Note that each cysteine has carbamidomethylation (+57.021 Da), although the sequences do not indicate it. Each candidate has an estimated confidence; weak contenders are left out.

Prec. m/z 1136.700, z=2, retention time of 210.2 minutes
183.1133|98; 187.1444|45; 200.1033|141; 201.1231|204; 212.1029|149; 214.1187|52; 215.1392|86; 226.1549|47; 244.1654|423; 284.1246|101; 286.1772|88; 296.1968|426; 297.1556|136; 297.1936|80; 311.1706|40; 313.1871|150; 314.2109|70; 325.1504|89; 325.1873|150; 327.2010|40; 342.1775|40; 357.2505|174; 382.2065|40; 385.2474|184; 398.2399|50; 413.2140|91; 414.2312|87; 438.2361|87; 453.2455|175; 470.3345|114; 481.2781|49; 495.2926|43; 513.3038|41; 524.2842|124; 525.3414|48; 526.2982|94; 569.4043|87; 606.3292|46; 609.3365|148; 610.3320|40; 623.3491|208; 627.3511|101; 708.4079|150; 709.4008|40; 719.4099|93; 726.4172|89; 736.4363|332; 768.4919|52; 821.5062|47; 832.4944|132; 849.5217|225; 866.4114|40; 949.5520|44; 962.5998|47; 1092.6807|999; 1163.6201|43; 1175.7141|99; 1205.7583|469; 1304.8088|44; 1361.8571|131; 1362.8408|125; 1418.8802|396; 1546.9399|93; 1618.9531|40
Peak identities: 214.1187 is internal GGV; 226.1549 is y(2)-H2O+; 244.1654 is y(2)+; 286.1772 is internal TIA; 296.1968 is internal VTI-H2O; 313.1871 is internal IAQ; 314.2109 is internal VTI; 325.1873 is internal LPN; 327.2010 is internal LGGV; 342.1775 is internal QGGV; 357.2505 is y(3)+; 385.2474 is internal VTIA; 453.2455 is internal PNIQ; 470.3345 is y(4)+; 524.2842 is internal PNIQA; 569.4043 is y(5)+; 623.3491 is internal PNIQAV; 768.4919 is y(7)+; 949.5520 is b(11)-H2O+; 1092.6807 is y(10)+; 1205.7583 is y(11)+; 1361.8571 is y(13)+; 1418.8802 is y(14)+; 1546.9399 is y(15)+
First choice: LLGGVTIAQGGVLPNIQAVLLPK as its M+1 isotope
Match confidence: 0.90
Bonds covered: 10 of 22
Precursor neutral mass: 2271.385 Da (M+1 peak)
Order not fixed by the main ion series: L1-A8, G11-V12, P14-I16, Q17-A18, P22-K23

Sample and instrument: The origin of the sample is Homo sapiens. The sample: material: colon mucosa biopsy (sigmoid); clinical group: ulcerative colitis (non-inflamed tissue); method: nanoLC C18, Q Exactive Plus, positive DDA, label-free. For these spectra the fragmentation method was HCD.